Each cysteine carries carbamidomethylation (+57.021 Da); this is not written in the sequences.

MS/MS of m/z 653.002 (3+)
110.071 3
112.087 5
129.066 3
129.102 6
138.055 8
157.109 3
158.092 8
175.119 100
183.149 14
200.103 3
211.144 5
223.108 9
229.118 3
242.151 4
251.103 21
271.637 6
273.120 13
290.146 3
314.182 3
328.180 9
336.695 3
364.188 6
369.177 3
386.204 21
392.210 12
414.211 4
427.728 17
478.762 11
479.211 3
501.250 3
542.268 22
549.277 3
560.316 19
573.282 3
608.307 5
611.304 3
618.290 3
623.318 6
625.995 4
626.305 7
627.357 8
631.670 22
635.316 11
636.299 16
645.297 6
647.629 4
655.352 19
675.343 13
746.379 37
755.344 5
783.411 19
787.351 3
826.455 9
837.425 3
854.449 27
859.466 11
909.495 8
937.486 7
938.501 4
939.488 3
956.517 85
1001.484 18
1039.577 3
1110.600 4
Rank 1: RQEQIQAM(ox)PLADSQAVR, almost certain
Modified residues: oxidation on M8; Formula: C80H137N27O28S; Theoretical neutral mass: 1955.9847 Da; Backbone bonds with an ion: 11 of 16; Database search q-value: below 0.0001; Source protein: Plectin (PLEC, Q15149); Location: 1366-1382; Precursor neutral mass: 1955.984 Da; Residues whose order the peaks leave open: R1-E3, S13-V16
Fragment ions: 175.119 [y1 +R] | 560.316 [y5] | 675.343 [y6 +D] | 746.379 [y7 +A] | 859.466 [y8 +L] | 956.517 [y9 +P] | 478.762 [y9 2+] | 414.211 [b3 +RQE] | 542.268 [b4 +Q] | 271.637 [b4 2+] | 655.352 [b5 +I] | 328.180 [b5 2+] | 783.411 [b6 +Q] | 392.210 [b6 2+] | 854.449 [b7 +A] | 427.728 [b7 2+] | 1001.484 [b8 +M(ox)] | 501.250 [b8 2+] | 157.109 [y1-H2O] | 158.092 [y1-NH3] | 938.501 [y9-H2O] | 939.488 [y9-NH3] | 837.425 [b7-NH3] | 937.486 [b8-CH4SO] | 627.357 [a5] | 826.455 [a7] | 631.670 [prec-CH4SO 3+] | 183.149 [internal PL-CO] | 200.103 [internal QA] | 211.144 [internal PL] | 242.151 [internal QI] | 386.204 [internal SQAV] | 112.087 [imm. R-NH3]

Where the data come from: This one is from Homo sapiens. Digestion was done with trypsin. Data acquired on Q Exactive HF.